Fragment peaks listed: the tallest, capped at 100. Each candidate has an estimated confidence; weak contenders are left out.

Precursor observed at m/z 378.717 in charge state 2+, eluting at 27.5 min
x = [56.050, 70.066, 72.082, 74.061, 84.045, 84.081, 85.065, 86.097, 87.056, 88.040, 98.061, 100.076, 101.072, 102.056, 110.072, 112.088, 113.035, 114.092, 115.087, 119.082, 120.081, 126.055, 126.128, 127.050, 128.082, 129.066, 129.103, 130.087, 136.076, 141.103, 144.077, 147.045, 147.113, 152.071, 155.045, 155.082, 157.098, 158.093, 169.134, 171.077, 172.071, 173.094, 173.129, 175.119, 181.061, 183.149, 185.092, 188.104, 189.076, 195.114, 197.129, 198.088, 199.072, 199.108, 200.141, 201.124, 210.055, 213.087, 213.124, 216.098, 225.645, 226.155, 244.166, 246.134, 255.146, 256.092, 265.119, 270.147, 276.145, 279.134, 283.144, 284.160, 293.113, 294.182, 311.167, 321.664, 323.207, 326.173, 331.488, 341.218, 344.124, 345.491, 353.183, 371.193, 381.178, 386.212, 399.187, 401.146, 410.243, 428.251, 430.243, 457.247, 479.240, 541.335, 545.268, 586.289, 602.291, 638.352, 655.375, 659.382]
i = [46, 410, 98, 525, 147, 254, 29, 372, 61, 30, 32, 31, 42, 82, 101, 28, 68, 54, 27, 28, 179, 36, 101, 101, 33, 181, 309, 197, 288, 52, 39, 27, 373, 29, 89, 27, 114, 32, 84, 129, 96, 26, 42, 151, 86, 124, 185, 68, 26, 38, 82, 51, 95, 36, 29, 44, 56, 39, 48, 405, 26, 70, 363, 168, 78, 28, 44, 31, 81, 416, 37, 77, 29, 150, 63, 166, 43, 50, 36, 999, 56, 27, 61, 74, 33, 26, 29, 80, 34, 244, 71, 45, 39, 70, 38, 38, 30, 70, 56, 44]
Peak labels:
| m/z | ion |
|---|---|
| 70.066 | P immonium |
| 74.061 | a1 |
| 84.081 | K-NH3 immonium |
| 86.097 | L/I immonium |
| 87.056 | N immonium |
| 129.103 | y1-H2O |
| 130.087 | y1-NH3 |
| 147.113 | y1 |
| 157.098 | int. SP-CO |
| 173.129 | int. LS-CO |
| 185.092 | int. SP |
| 188.104 | a2 |
| 195.114 | int. PP |
| 198.088 | b2-H2O |
| 199.072 | b2-NH3 |
| 201.124 | int. LS |
| 216.098 | b2 |
| 226.155 | y2-H2O |
| 244.166 | y2 |
| 323.207 | y3-H2O |
| 341.218 | y3 |
| 399.187 | b4-NH3 |
| 410.243 | y4-H2O |
| 428.251 | y4 |
| 541.335 | y5 |
| 638.352 | y6-NH3 |
| 655.375 | y6 |
Best match: TNLSPPK, probability 99%
Bonds covered: 6 of 6
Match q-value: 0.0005
From protein: MICOS complex subunit MIC27 (moma-1, Q21154)
Location: 195-201
Protein's organism: Caenorhabditis elegans
Observed mass: 755.419 Da

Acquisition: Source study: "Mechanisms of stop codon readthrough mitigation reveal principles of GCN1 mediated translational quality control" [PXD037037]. The study's record names Caenorhabditis elegans and Homo sapiens. The digest was prepared with trypsin. MS instrument: Q Exactive HF | fragmentation: HCD.